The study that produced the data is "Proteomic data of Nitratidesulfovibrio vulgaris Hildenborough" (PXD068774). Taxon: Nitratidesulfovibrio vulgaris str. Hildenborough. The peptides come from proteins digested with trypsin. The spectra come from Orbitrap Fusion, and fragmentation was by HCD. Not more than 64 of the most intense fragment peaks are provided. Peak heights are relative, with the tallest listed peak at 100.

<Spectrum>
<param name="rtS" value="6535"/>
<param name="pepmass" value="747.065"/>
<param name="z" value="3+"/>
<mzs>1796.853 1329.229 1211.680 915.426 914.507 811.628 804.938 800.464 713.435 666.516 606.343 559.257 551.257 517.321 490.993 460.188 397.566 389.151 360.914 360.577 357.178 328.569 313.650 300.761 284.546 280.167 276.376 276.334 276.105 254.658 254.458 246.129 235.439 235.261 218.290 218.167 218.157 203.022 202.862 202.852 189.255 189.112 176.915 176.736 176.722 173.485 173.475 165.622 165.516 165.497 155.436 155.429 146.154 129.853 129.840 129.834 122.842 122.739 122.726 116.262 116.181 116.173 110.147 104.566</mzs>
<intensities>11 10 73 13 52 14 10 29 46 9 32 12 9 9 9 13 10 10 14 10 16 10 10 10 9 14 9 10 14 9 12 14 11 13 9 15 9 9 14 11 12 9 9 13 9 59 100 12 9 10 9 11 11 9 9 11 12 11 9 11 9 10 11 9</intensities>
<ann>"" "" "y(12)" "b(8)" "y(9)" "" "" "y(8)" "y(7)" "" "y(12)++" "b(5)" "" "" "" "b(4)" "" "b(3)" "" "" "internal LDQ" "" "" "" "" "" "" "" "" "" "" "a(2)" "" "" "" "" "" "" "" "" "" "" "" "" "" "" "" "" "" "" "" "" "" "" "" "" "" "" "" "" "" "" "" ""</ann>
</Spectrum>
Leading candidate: C(+57.02)LDAVLDQLPSLNSPTVAGLR
Confidence: 90%
PTMs: carbamidomethylation on C1; Chemical formula: C96H163N27O32S; Theoretical neutral mass: 2238.1678 Da; Bonds covered: 8 of 20; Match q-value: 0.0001; Species: Nitratidesulfovibrio vulgaris; Neutral mass: 2238.173 Da